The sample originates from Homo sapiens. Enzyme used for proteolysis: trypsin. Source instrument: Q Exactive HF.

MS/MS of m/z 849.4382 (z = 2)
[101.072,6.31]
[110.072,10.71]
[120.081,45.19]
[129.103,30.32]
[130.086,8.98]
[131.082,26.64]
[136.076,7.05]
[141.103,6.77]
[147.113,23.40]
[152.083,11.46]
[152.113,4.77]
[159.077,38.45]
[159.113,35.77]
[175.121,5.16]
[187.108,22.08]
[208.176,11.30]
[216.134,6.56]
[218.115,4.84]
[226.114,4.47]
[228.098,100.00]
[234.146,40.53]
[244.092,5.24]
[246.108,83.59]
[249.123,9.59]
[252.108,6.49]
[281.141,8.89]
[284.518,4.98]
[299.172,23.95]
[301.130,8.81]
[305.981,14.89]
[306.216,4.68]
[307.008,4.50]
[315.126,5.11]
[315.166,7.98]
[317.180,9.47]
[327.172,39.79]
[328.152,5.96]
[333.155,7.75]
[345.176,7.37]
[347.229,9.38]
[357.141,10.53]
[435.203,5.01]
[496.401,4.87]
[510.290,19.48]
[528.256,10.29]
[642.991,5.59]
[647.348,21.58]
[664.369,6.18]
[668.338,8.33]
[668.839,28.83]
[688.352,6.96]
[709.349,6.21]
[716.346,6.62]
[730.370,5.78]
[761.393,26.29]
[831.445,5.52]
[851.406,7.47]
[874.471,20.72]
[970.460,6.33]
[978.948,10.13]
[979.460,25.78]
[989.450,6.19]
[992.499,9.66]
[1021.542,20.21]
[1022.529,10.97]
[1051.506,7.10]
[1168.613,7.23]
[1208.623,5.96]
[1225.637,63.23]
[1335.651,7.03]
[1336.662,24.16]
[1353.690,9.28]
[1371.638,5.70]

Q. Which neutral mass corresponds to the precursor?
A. Result 1696.862 Da; calc: (m/z − 1.00728) × 2.

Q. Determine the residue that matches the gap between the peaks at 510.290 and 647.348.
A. They sit 137.058 apart, and that matches histidine (H) (residue mass 137.059).

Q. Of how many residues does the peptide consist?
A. 15 residues long.

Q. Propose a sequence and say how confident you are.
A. SASVQGFFLNHYLSK (prob. 0.99)

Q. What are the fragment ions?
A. 147.113 is y1+ +K, 234.146 is y2+ +S, 347.229 is y3+ +L, 510.290 is y4+ +Y, 647.348 is y5+ +H, 761.393 is y6+ +N, 874.471 is y7+ +L, 1021.542 is y8+ +F, 1168.613 is y9+ +F, 1225.637 is y10+ +G, 1353.690 is y11+ +Q, 159.077 is b2+ +SA, 246.108 is b3+ +S, 345.176 is b4+ +V, 1051.506 is b10+, 129.103 is y1-H2O+, 130.086 is y1-NH3+, 216.134 is y2-H2O+, 1208.623 is y10-NH3+, 1336.662 is y11-NH3+, 668.338 is y11-H2O++, 668.839 is y11-NH3++, 228.098 is b3-H2O+, 131.082 is a2+, 218.115 is a3+, 317.180 is a4+, 159.113 is int SV-CO, 187.108 is int SV, 252.108 is int NH, 301.130 is int HY, 315.166 is int SVQ, 333.155 is int QGF, 528.256 is int LNHY, 101.072 is immonium Q, 110.072 is immonium H, 120.081 is immonium F, 136.076 is immonium Y

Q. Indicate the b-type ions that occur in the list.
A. b2, b3, b4 and b10.

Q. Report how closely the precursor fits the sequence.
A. m/z calculated: 849.4359. Resulting error: +2.7 ppm.